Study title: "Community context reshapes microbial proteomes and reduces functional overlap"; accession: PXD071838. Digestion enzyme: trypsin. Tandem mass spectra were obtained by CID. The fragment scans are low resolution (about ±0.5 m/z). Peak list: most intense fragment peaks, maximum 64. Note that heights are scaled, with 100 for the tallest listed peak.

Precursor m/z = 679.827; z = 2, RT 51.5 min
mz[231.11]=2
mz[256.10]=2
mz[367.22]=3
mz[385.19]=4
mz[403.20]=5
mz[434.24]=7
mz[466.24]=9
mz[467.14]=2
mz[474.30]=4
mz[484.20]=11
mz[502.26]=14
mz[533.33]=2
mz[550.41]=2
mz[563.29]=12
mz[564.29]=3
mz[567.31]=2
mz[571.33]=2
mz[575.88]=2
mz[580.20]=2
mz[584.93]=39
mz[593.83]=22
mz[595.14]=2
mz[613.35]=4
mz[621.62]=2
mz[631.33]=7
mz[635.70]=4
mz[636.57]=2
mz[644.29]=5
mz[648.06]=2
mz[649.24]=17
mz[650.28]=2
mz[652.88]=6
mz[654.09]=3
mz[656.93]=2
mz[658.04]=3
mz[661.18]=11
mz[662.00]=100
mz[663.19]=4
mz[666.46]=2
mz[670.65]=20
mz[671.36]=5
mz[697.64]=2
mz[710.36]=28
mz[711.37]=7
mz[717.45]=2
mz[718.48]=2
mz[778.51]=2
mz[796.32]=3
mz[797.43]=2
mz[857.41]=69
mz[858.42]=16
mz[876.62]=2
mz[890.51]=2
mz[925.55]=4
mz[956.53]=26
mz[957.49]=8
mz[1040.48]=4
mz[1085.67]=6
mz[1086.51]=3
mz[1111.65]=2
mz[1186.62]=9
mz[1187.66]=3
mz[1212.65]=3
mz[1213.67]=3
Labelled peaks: y4 (434.24), y5 +E (563.29), y6 +F (710.36), y7 +F (857.41), y8 +V (956.53), y9 +E (1085.67), y10 +T (1186.62), y10++ (593.83), y11++ +T (644.29), b4 (403.20), b5 +V (502.26), b6 +F (649.24), b7 +F (796.32), b8 +E (925.55), b9 +D (1040.48), b10 +A (1111.65), b11 +T (1212.65), y10-H2O++ (584.93), b3-H2O (256.10), b4-H2O (385.19), b5-H2O (484.20), b6-H2O (631.33), b7-H2O (778.51), a5 (474.30), parent-H2O++ (670.65), y5 iso1 (564.29), b6 iso1 (650.28), y6 iso1 (711.37), b7 iso1 (797.43), y7 iso1 (858.42), y8 iso1 (957.49), y9 iso1 (1086.51), y10 iso1 (1187.66), b11 iso1 (1213.67)
Call: ATTEVFFEDATK
Confidence: 99%
Next best: -
Modified residues: none
Elemental formula: C61H91N13O22
Matched intensity: 66%
Protein match: Uncharacterized protein (SAMN02745229_02497, A0A1M5ZNI9)
Residues: 468-479
Organism: Butyrivibrio fibrisolvens
Measured neutral mass: 1357.639 Da